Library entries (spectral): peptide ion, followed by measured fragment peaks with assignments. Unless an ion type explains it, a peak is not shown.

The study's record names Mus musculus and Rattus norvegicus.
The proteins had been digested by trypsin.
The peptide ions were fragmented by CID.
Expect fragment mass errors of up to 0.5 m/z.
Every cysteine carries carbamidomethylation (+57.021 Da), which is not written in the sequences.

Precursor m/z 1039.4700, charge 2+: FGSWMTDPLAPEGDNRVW
574.32: 10 "y4", 575.28: 5 "y4 isotope", 592.26: 2 "b5-NH3", 689.37: 2 "y5", 692.29: 3 "b6-H2O", 746.37: 9 "y6",
747.30: 5 "y6 isotope", 807.28: 7 "b7-H2O", 825.31: 11 "b7", 826.31: 7 "b7 isotope", 875.40: 2 "y7", 894.42: 3 "a8",
955.51: 3 "y8-NH3", 972.44: 100 "y8", 1043.59: 2 "y9", 1088.47: 14 "b10-H2O", 1089.55: 10 "b10-H2O isotope", 1106.49: 29 "b10",
1236.63: 2 "y11-NH3", 1253.63: 41 "y11", 1368.62: 6 "y12", 1369.68: 6 "y12 isotope", 1469.67: 5 "y13", 1600.82: 2 "y14",
1601.79: 5 "b15-NH3"
How sure: near certain